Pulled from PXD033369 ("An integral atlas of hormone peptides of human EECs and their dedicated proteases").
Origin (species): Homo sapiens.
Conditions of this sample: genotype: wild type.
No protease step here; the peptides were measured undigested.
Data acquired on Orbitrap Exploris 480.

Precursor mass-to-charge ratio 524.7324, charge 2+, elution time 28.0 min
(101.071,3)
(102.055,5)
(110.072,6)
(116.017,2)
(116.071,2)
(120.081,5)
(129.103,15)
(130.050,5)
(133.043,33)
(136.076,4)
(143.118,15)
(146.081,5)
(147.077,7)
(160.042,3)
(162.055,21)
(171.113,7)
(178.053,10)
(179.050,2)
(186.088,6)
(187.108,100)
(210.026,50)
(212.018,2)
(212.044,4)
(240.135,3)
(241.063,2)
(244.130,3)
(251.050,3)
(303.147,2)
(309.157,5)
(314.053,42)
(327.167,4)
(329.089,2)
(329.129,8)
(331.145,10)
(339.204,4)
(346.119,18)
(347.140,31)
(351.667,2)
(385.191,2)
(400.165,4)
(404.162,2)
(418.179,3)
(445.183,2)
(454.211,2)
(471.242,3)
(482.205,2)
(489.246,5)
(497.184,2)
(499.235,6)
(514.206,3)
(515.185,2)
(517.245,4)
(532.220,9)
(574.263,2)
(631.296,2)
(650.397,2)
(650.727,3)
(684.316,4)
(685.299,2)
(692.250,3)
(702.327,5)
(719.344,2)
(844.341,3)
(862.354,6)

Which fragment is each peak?
187.108 y2 +PA | 347.140 y3 +C(cam) | 532.220 y5 +GQ | 171.113 b2 +GL | 331.145 b3 +C(cam) | 418.179 b4 +S | 517.245 b5 +V | 574.263 b6 +G | 702.327 b7 +Q | 862.354 b8 +C(cam) | 329.129 y3-H2O | 400.165 b4-H2O | 499.235 b5-H2O | 684.316 b7-H2O | 685.299 b7-NH3 | 844.341 b8-H2O | 143.118 a2 | 303.147 a3 | 186.088 internal GQ | 244.130 internal SVG | 346.119 internal GQC(cam) | 404.162 internal C(cam)SVG | 101.071 immonium Q | 133.043 immonium C(cam)

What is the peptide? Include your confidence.
GLC(cam)SVGQC(cam)PA - 99%

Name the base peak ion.
Peak m/z 187.108 -> y2: the last 2 residues (PA), charge 1+.

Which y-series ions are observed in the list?
y2, y3 and y5.

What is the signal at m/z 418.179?
m/z 418.179 represents b4, namely the first 4 residues (GLCS), charge 1+.

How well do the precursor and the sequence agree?
With a calculated m/z of 524.7312, the error comes to +2.4 ppm.